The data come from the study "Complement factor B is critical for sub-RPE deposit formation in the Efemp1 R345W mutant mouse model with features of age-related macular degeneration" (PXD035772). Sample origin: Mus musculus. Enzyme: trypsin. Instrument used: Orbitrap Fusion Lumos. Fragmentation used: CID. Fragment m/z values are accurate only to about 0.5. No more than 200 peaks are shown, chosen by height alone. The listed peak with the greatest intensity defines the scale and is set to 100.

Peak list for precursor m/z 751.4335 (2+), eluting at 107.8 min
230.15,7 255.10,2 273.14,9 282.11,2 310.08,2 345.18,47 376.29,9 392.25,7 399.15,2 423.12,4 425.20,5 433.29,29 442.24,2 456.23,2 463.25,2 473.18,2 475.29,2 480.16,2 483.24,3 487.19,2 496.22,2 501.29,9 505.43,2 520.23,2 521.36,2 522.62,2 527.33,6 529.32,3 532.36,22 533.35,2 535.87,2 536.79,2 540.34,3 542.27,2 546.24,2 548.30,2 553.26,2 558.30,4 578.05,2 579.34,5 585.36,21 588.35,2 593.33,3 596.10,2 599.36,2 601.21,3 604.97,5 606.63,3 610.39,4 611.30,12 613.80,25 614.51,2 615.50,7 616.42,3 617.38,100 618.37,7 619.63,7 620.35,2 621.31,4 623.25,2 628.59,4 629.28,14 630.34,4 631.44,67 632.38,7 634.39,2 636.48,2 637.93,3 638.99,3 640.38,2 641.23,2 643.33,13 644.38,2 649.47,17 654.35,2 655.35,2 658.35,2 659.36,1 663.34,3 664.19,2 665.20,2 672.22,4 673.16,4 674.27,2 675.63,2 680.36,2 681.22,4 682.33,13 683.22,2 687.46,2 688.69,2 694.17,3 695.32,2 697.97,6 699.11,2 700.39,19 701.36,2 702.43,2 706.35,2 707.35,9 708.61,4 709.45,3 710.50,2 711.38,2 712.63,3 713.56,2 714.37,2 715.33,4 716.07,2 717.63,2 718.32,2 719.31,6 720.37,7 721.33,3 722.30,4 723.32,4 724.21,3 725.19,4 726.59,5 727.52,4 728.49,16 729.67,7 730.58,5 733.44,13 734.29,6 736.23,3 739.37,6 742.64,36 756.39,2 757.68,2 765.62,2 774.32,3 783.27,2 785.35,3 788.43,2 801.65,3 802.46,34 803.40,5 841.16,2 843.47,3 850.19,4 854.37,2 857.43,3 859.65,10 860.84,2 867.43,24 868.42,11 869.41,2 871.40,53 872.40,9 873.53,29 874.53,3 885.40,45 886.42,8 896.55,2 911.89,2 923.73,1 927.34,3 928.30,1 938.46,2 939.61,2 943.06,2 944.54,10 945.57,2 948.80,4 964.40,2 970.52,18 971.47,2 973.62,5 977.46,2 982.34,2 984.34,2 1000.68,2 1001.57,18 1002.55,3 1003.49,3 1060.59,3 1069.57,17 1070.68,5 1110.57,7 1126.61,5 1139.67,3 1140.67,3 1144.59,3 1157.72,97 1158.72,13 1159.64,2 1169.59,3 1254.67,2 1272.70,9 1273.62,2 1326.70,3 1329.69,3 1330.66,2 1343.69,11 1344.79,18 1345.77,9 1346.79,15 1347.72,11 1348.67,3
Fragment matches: 376.29 [y1], 433.29 [y2], 532.36 [y3], 631.44 [y4], 859.65 [y6], 973.62 [y7], 1060.59 [y8], 1157.72 [y9], 345.18 [b1], 442.24 [b2], 529.32 [b3], 643.33 [b4], 756.39 [b5], 871.40 [b6], 970.52 [b7], 1069.57 [b8], 1126.61 [b9], 728.49 [y5-H2O], 1139.67 [y9-H2O], 1140.67 [y9-NH3], 739.37 [b5-NH3], 854.37 [b6-NH3], 501.29 [a3], 742.64 [prec-H2O^2], 533.35 [y3 isotope], 632.38 [y4 isotope], 644.38 [b4 isotope], 729.67 [y5-H2O isotope], 860.84 [y6 isotope], 872.40 [b6 isotope], 971.47 [b7 isotope], 1070.68 [b8 isotope], 1158.72 [y9 isotope]
Peptide matches: {"[TMT6plex]-DPSNLDVVGK[TMT6plex]": 0.99}
Chemical formula: C60[13C]8H114N14[15N]2O21
Share of listed intensity explained: 37%
Backbone bonds with an ion: 9 of 9
Order not shown by the fragments: none